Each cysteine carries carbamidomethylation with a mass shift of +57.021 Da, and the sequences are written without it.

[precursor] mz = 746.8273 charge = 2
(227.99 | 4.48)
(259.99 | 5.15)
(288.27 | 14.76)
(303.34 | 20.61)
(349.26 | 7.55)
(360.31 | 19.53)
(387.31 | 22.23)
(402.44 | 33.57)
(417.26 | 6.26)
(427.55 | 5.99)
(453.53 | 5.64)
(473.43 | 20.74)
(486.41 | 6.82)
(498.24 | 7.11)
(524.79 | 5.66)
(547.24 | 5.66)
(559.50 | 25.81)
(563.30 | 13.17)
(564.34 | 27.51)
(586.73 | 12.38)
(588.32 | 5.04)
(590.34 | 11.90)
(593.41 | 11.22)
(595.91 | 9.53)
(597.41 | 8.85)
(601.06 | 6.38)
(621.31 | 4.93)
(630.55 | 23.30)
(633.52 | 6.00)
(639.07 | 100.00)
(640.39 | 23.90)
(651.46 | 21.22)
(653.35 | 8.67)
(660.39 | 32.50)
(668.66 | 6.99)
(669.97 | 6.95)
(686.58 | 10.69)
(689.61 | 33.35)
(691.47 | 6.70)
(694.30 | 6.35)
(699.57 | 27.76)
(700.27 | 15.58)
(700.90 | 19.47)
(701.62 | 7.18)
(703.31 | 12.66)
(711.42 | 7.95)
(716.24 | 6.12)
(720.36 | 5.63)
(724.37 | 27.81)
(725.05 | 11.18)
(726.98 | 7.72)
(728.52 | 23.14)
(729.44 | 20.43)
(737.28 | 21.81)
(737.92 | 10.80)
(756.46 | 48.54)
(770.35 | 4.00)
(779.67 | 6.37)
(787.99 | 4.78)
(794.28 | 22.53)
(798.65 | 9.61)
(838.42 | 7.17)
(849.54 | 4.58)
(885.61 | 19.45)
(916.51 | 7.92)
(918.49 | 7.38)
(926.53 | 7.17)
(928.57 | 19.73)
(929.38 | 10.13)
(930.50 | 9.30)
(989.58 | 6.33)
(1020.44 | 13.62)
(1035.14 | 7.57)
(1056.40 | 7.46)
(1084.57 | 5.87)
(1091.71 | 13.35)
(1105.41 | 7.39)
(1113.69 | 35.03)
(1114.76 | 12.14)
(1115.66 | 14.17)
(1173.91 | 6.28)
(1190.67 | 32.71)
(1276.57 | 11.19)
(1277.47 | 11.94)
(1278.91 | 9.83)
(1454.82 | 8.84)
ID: (ac)-MEGTM(ox)EGPEAVQR (probable, 90%) / (ac)-M(ox)EGTMEGPEAVQR (outside chance, 10%)
Elemental formula: C59H97N17O24S2
Monoisotopic mass: 1491.6334 Da
Intensity explained: 28%
Bonds covered: 8 of 12
Protein: Ankyrin repeat domain-containing protein 2 (Ankrd2, A0A494B9J0)
Protein positions: 1-13
Species: Mus musculus
Measured neutral mass: 1491.640 Da
Residues whose order the peaks leave open: T4-M5, P8-E9, V11-R13
Identified fragments (best match):
402.44  y3
473.43  y4
699.57  y6
756.46  y7
885.61  y8
1190.67  y11
595.91  y11++
660.39  y12++
360.31  b3
794.28  b7
1020.44  b9
1115.66  y10-H2O
590.34  b5-H2O
720.36  b6-NH3
303.34  y2 or b2
737.92  prec-H2O++

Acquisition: Source organism: Mus musculus. Proteolysis: trypsin. Precursors were fragmented using CID; instrument: LTQ Orbitrap Elite. Fragment m/z values are accurate only to about 0.5.